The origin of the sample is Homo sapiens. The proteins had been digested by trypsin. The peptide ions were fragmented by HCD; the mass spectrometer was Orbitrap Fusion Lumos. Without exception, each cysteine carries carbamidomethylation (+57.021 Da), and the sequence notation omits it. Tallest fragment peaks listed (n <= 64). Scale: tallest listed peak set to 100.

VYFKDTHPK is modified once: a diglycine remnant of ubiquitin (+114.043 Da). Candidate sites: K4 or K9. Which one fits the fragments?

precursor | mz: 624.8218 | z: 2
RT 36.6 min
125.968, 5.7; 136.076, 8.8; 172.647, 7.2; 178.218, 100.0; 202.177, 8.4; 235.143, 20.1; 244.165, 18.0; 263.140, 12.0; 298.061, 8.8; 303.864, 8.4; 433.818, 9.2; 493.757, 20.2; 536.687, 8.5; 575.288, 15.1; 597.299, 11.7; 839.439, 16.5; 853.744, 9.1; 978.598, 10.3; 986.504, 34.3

The modification is located at K4, i.e. VYFK[GG]DTHPK. It is K4, and not K9, that fits y2 at 244.165 and y5 at 597.299.

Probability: 0.99
Fragment ions: 136.08 (immonium Y); 235.14 (a2); 244.17 (y2); 263.14 (b2); 493.76 (y7++); 575.29 (y8++); 597.30 (y5); 839.44 (y6); 986.50 (y7)